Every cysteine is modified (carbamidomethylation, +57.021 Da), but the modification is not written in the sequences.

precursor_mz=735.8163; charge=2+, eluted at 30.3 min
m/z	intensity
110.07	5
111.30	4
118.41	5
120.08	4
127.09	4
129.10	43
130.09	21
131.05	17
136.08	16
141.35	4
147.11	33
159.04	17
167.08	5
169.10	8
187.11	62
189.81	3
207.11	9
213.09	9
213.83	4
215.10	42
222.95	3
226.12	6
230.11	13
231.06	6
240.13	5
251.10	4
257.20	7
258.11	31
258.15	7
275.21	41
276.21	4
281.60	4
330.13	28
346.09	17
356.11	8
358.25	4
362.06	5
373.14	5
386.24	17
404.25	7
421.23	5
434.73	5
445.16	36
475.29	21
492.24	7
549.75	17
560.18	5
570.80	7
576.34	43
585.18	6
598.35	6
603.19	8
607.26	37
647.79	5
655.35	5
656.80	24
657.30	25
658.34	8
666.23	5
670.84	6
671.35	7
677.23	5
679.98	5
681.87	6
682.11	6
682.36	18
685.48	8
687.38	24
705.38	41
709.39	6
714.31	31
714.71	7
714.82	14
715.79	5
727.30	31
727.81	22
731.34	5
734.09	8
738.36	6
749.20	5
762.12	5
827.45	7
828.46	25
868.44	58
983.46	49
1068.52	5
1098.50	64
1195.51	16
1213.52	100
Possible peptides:
* (carb)-DVDDDYETAEKK, probability 99%
Modifications: carbamylation on the N-terminus
Chemical formula: C60H91N15O28
Calculated mass: 1469.6158 Da
Share of listed intensity explained: 75%
Cleavages seen: 11 of 11
Neutral mass: 1469.618 Da
Fragment matches: y1-H2O at 129.10, y1-NH3 at 130.09, a1 at 131.05, Imm-Y at 136.08, y1 at 147.11, b1 at 159.04, int(VD-CO) at 187.11, int(VD) at 215.10, a2 at 230.11, int(DD) at 231.06, int(EK-H2O) at 240.13, y2-H2O at 257.20, b2 at 258.11, int(EK) at 258.15, y2 at 275.21, int(VDD) at 330.13, int(DDD) at 346.09, b3 at 373.14, y3-H2O at 386.24, y3 at 404.25, y7++ at 434.73, int(VDDD) at 445.16, y4 at 475.29, y8++ at 492.24, y9++ at 549.75, y5 at 576.34, b5-H2O at 585.18, b5 at 603.19, y10++ at 607.26, y11-H2O++ at 647.79, y11++ at 656.80, y11++ isotope at 657.30, y6-H2O at 687.38, y6 at 705.38, parent-NH3++ at 727.30, y7 at 868.44, y8 at 983.46, y9 at 1098.50, y10-H2O at 1195.51, y10 at 1213.52

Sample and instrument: organism=Homo sapiens. Sample conditions: strain: U2OS; treatment: hydroxyurea; time: 24 h; extract: His10-SUMO-2 conjugate purification (denaturing). The enzyme used for digestion was trypsin. Fragmentation = HCD.